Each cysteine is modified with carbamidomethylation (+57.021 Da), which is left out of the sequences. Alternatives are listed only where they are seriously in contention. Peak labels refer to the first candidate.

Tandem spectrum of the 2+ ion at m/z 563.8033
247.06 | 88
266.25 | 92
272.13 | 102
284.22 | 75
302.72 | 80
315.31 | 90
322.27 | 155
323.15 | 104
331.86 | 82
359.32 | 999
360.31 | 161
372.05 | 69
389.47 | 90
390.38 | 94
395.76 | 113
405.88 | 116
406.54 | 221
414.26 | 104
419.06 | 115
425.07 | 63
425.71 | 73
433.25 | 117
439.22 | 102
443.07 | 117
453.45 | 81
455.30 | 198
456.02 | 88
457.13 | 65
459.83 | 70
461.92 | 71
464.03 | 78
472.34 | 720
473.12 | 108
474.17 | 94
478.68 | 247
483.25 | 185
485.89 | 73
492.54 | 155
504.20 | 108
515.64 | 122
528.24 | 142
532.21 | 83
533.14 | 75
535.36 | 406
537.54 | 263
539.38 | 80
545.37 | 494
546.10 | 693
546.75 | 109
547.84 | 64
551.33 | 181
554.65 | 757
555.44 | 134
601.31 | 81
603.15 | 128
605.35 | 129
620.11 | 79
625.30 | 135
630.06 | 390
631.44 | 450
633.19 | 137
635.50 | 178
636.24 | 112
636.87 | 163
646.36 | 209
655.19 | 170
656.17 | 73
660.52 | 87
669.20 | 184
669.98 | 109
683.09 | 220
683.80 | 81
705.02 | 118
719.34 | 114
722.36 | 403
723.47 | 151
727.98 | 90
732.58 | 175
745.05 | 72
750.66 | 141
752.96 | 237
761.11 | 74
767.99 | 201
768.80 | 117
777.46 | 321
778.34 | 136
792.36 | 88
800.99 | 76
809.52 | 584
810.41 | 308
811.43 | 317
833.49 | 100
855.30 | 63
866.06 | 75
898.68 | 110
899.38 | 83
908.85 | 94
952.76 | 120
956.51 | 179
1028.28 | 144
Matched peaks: 359.32 is y3+; 472.34 is y4+; 635.50 is y5+; 722.36 is y6+; 809.52 is y7+; 956.51 is y8+; 655.19 is b6+; 455.30 is y4-NH3+; 554.65 is parent-H2O++; 360.31 is y3+ isotope; 656.17 is b6+ isotope; 723.47 is y6+ isotope; 810.41 is y7+ isotope
ID: LGFSSYLPSR (confidence 0.99)
Calculated mass: 1125.5819 Da; Precursor error: +9.0 ppm; Matched intensity: 28%; Cleavages seen: 6 of 9; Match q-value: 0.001; Neutral mass: 1125.592 Da

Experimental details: The sample derives from Oryza sativa. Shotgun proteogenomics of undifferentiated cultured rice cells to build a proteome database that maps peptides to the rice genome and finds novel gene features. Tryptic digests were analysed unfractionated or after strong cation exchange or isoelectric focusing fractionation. Enzymatic digestion was performed using trypsin. The measurements were made on LTQ Orbitrap. Fragment m/z values are accurate only to about 0.5.